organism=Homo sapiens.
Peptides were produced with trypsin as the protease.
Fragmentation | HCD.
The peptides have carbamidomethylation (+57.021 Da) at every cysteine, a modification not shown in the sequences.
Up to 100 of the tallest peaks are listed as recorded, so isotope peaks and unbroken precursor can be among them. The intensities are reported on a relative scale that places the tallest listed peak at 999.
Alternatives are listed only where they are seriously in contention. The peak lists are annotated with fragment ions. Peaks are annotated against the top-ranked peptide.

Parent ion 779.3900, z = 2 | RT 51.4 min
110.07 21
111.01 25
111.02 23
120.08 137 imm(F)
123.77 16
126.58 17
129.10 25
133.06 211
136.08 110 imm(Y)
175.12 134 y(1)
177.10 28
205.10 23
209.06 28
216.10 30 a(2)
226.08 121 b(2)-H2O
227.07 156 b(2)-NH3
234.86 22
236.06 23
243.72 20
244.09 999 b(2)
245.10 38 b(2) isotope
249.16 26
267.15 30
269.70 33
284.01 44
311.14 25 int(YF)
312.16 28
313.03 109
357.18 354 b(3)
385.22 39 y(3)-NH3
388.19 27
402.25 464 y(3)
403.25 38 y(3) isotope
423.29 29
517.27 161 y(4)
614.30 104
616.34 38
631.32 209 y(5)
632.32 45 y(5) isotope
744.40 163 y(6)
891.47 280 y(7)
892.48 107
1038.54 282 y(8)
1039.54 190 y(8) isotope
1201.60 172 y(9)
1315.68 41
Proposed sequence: DQLYFFINN[+0.9840]NIR, firm
PTMs: deamidation on N9
Chemical formula: C72H104N18O21
Calculated mass: 1556.7623 Da
Explained intensity: 79%
Cleavages seen: 9 of 11
Protein match: Tetraspanin-5 (TSPAN5, P62079)
Residues: 121-132
Taxon: Homo sapiens